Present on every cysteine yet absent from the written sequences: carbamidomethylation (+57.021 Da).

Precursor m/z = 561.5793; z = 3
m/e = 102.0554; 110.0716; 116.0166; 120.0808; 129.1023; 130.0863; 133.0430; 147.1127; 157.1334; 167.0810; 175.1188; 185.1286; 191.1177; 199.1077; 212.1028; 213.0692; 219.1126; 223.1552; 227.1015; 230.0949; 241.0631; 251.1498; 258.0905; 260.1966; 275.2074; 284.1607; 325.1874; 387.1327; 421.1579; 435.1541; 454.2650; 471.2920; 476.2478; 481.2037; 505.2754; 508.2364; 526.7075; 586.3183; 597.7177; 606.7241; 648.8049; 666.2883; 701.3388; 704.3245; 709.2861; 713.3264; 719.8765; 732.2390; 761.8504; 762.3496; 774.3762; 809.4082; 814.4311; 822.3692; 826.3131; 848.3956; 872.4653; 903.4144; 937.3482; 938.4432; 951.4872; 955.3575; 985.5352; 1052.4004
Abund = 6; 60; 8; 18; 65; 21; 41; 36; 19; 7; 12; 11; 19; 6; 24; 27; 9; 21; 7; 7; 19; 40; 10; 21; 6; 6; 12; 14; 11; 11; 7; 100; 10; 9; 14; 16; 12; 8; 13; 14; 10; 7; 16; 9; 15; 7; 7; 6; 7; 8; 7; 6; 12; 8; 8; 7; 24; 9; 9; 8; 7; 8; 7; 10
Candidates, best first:
  CPECGQHLDDPNLK (prob. 0.99)
Elemental formula: C68H107N21O25S2 | Precursor mass error: -1.6 ppm | Backbone bonds with an ion: 10 of 13 | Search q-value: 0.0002 | From protein: DNA (cytosine-5)-methyltransferase 1 (Dnmt1, P13864) | Protein positions: 359-372
Peak assignments: 147.1127 [y1] | 260.1966 [y2] | 471.2920 [y4] | 586.3183 [y5] | 701.3388 [y6] | 814.4311 [y7] | 951.4872 [y8] | 476.2478 [y8++] | 648.8049 [y11++] | 713.3264 [y12++] | 761.8504 [y13++] | 508.2364 [y13+++] | 258.0905 [b2] | 387.1327 [b3] | 732.2390 [b6] | 435.1541 [b7++] | 606.7241 [b10++] | 129.1023 [y1-H2O] | 130.0863 [y1-NH3] | 454.2650 [y4-NH3] | 704.3245 [y12-H2O++] | 597.7177 [b10-H2O++] | 133.0430 [a1] | 230.0949 [a2] | 199.1077 [internal-PE-CO] | 212.1028 [internal-PN] | 223.1552 [internal-HL-CO] | 227.1015 [internal-PE] | 251.1498 [internal-HL] | 325.1874 [internal-PNL] | 481.2037 [internal-HLDD] | 102.0554 [imm. E] | 110.0716 [imm. H] | 762.3496 [y13++ iso1]

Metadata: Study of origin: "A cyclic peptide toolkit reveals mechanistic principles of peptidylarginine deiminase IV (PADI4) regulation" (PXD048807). Sample: Mus musculus. Digestion of the proteins employed trypsin. These are HCD spectra acquired on Q Exactive.